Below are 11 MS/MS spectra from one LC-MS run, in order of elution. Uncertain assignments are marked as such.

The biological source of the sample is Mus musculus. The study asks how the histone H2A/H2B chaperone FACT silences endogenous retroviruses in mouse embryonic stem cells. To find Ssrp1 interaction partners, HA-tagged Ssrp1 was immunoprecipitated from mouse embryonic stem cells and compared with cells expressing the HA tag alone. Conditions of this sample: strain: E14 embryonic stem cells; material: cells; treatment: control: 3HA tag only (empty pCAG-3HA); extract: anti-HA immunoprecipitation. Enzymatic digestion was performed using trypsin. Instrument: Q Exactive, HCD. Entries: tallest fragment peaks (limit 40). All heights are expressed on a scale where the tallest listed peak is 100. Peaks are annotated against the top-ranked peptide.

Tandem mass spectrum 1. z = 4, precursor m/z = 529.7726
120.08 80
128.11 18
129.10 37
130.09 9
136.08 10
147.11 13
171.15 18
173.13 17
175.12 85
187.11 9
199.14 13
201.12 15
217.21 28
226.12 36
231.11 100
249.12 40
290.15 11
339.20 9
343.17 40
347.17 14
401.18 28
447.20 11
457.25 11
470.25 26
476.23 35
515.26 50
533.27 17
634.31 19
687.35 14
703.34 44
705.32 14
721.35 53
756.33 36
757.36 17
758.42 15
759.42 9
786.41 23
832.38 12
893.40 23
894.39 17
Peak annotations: a2 (173.13), y1 (175.12), b2 (201.12), int(PQI) (339.20), y8++ (447.20), y4 (470.25), y7 (756.33), b8 (786.41), y8 (893.40)
Peptide call: VTSRPSSAPQIVHGNDHASR - very likely
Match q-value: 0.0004; Source protein: Guanine nucleotide-binding protein-like 3-like protein (Gnl3l, Q6PGG6); Precursor neutral mass: 2115.061 Da

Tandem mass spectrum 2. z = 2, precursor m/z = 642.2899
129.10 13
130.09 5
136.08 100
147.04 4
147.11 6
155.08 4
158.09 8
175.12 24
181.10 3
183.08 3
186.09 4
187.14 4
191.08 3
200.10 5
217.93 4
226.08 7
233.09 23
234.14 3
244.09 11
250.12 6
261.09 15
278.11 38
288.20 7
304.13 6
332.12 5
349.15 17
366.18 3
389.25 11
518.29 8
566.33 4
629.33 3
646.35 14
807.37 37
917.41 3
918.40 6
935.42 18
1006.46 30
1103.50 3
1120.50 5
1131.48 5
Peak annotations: imm(Y) (136.08), y1-NH3 (158.09), y1 (175.12), int(NA) (186.09), int(AQ) (200.10), a2 (250.12), b2-NH3 (261.09), b2 (278.11), y2 (288.20), b3-NH3 (332.12), b3 (349.15), y3 (389.25), y4 (518.29), y5-NH3 (629.33), y5 (646.35), y6 (807.37), y7-H2O (917.41), y7-NH3 (918.40), y7 (935.42), y8 (1006.46), y9 (1120.50)
Peptide call: YNAQC[+58.0055]QETIR - very likely
Source protein: Midkine (Mdk, P12025); Precursor neutral mass: 1282.565 Da

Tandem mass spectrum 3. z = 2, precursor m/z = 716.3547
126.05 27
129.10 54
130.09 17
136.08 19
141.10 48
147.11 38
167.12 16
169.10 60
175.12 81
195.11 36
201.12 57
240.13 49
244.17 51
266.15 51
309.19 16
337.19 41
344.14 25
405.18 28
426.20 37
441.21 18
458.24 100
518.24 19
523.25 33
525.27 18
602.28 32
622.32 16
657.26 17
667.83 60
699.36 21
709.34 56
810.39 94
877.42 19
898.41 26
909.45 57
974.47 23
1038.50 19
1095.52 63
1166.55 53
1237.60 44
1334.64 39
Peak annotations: y1-H2O (129.10), y1-NH3 (130.09), a2 (141.10), y1 (147.11), b2 (169.10), b3 (266.15), a4 (309.19), b4 (337.19), b6 (523.25), b9-H2O (877.42), y7 (909.45), y8 (1038.50), y9 (1095.52), y10 (1166.55)
Peptide call: APPAGEDTRQFDK - likely; or PAPAGEDTRQFDK - long shot
Precursor neutral mass: 1430.695 Da

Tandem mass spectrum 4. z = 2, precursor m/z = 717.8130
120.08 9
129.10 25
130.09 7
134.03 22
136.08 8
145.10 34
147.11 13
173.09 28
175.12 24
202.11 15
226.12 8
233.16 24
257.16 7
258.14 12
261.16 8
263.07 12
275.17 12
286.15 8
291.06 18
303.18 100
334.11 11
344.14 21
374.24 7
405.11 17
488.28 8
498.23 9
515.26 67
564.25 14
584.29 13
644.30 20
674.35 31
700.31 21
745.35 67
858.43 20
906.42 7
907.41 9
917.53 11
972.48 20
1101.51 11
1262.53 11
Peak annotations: a2 (145.10), b2 (173.09), y1 (175.12), int(C[+58.0055]E-CO) (263.07), y2-NH3 (286.15), int(C[+58.0055]E) (291.06), y2 (303.18), b3 (334.11), int(C[+58.0055]EN) (405.11), y4-NH3 (498.23), y4 (515.26), y5 (644.30), y6 (745.35), y7 (858.43), y8 (972.48), y9 (1101.51), y10 (1262.53)
Peptide call: TAC[+58.0055]ENLTEPDQR - very likely
Source protein: DNA topoisomerase 3-alpha (Top3a, O70157); Precursor neutral mass: 1433.611 Da

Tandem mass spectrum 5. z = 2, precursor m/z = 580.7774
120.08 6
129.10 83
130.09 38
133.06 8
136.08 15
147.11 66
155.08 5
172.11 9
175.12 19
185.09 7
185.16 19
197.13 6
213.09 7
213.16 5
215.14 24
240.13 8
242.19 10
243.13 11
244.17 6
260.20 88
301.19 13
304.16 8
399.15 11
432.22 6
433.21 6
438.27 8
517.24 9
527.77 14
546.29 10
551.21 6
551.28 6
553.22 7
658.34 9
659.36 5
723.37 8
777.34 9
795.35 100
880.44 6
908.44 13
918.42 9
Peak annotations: y1 (175.12), a2 (215.14), b2 (243.13), y2 (304.16), y3 (432.22), y7 (918.42)
Peptide call: LEEELDQER - likely; or IEEELGDEAR - long shot
Precursor neutral mass: 1159.540 Da

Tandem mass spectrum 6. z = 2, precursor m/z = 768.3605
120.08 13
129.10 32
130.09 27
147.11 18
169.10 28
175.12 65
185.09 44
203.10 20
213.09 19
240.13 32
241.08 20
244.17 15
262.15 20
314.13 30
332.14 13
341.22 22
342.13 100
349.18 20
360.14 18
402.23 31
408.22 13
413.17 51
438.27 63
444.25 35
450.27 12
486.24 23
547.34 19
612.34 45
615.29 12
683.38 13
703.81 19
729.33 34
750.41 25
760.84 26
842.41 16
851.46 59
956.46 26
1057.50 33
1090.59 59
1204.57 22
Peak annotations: imm(F) (120.08), y1 (175.12), b2-H2O (185.09), b2 (203.10), y2 (262.15), b3-H2O (314.13), b3 (332.14), y3 (349.18), y4 (486.24), y5 (615.29), y6 (729.33), y7 (842.41), y8 (956.46), y9 (1057.50), y10 (1204.57)
Peptide call: TTEFTNLNEHSSR - near certain
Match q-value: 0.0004; Source protein: Kinesin-like protein KIFC3 (Kifc3, O35231); Precursor neutral mass: 1534.706 Da

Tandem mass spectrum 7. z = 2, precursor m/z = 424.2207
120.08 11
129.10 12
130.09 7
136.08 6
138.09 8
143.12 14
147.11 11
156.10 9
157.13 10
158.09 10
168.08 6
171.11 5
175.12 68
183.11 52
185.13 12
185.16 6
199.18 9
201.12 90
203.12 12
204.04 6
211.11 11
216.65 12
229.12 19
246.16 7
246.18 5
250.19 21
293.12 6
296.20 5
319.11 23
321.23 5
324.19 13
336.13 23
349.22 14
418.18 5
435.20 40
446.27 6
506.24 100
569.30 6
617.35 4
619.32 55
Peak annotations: int(AV-CO) (143.12), int(IA-CO) (157.13), y1-NH3 (158.09), int(AV) (171.11), y1 (175.12), int(IA) (185.13), a2 (201.12), b2-H2O (211.11), b2 (229.12), y2-NH3 (319.11), b3-H2O (324.19), y2 (336.13), y3-NH3 (418.18), y3 (435.20), y4 (506.24), y5 (619.32)
Peptide call: EVIAVC[+58.0055]R - very likely
Source protein: X-ray repair cross-complementing protein 6 (Xrcc6, A0A0R4J187); Precursor neutral mass: 846.427 Da

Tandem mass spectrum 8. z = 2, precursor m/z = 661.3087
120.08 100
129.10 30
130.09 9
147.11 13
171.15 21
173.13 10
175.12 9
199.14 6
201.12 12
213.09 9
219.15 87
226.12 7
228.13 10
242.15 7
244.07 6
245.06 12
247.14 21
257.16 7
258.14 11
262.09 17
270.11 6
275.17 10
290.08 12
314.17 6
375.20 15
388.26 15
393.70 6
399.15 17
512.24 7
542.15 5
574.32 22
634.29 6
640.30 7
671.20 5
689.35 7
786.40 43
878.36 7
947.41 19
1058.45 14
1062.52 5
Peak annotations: imm(F) (120.08), y1-H2O (129.10), y1-NH3 (130.09), y1 (147.11), int(PD) (213.09), a2 (219.15), int(VQ) (228.13), int(LQ) (242.15), b2 (247.14), y2-H2O (257.16), y2-NH3 (258.14), int(QC[+58.0055]-CO) (262.09), int(PDG) (270.11), y2 (275.17), int(QC[+58.0055]) (290.08), b3 (375.20), y3 (388.26), y7++ (393.70), int(PDGE) (399.15), int(PDGEL) (512.24), y5 (574.32), int(PDGELQ) (640.30), y6 (689.35), y7 (786.40), y8 (947.41), y9-NH3 (1058.45)
Peptide call: FVQC[+58.0055]PDGELQK - very likely
Source protein: RuvB-like 2 (Ruvbl2, Q9WTM5); Precursor neutral mass: 1320.603 Da

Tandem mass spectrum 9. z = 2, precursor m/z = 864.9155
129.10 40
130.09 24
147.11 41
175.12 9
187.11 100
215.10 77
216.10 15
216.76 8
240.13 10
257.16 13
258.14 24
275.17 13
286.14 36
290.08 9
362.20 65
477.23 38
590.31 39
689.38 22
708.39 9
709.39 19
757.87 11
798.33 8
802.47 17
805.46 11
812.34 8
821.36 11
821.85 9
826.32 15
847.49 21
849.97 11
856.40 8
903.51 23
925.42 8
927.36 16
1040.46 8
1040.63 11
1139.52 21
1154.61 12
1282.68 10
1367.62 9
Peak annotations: y1-H2O (129.10), y1-NH3 (130.09), y1 (147.11), a2 (187.11), b2 (215.10), int(SQ) (216.10), y2-H2O (257.16), a3 (258.14), y2 (275.17), b3 (286.14), int(AC[+58.0055]G) (290.08), y3 (362.20), y4 (477.23), y5 (590.31), y6 (689.38), y14++ (757.87), y7 (802.47), b8 (826.32), precursor-NH3++ (856.40), y8 (903.51), b9 (927.36), b11 (1139.52), y10 (1154.61), y12 (1282.68), b13 (1367.62)
Peptide call: DVAC[+58.0055]GANHTLVLDSQK - very likely
Source protein: Protein RCC2 (Rcc2, Q8BK67); Precursor neutral mass: 1727.816 Da

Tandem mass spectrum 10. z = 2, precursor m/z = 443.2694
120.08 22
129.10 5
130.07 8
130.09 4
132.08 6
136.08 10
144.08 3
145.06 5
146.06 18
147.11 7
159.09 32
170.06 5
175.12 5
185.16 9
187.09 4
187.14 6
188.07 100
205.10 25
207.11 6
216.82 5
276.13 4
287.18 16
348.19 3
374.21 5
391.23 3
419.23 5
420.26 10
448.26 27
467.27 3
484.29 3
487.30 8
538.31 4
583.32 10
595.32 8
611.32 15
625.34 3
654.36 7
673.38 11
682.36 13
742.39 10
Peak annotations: imm(W) (159.09), y1 (175.12), a2 (185.16), y3 (374.21), y4 (487.30), y5 (673.38)
Peptide call: VLWLAQR - very likely
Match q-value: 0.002; Source protein: Adhesion G protein-coupled receptor A3 (Adgra3, Q7TT36); Precursor neutral mass: 884.524 Da

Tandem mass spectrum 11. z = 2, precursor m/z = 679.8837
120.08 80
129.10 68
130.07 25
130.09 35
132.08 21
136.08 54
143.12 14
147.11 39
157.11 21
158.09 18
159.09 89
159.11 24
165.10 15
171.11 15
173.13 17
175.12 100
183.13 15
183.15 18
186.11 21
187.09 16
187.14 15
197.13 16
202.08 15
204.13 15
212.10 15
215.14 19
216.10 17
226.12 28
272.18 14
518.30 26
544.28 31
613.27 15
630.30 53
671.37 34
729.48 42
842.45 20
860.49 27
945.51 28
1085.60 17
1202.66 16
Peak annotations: y1-H2O (157.11), y1-NH3 (158.09), imm(W) (159.09), y1 (175.12), b5-NH3 (613.27), b5 (630.30), precursor-NH3++ (671.37), b7 (842.45), y10 (1202.66)
Peptide call: RAWTDVIQTLR - very likely
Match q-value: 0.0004; Precursor neutral mass: 1357.753 Da